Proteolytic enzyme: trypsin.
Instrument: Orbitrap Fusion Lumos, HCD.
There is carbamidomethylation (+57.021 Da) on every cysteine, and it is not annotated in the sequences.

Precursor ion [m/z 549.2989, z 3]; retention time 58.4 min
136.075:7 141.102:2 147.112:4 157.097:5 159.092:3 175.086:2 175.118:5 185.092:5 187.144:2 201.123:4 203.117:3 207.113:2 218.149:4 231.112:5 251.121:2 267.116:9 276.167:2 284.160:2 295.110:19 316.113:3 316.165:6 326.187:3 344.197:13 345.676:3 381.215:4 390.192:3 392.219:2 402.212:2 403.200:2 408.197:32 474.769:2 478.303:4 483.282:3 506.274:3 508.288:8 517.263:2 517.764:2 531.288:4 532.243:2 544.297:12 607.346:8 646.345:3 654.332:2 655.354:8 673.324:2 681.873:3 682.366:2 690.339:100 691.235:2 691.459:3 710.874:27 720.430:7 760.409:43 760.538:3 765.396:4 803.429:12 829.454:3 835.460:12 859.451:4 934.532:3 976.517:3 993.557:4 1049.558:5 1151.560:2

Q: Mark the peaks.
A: y1 = 147.112, y2 = 218.149, y4 = 478.303, y5 = 607.346, y6 = 720.430, y7 = 835.460, y8 = 934.532, y9 = 1049.558, y10++ = 646.345, y11++ = 681.873, b2 = 185.092, b3 = 284.160, y2-NH3 = 201.123, b10-NH3 = 1151.560, a2 = 157.097

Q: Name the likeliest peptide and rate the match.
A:
- SPVAK[GG]DVDLEFLAK 0.99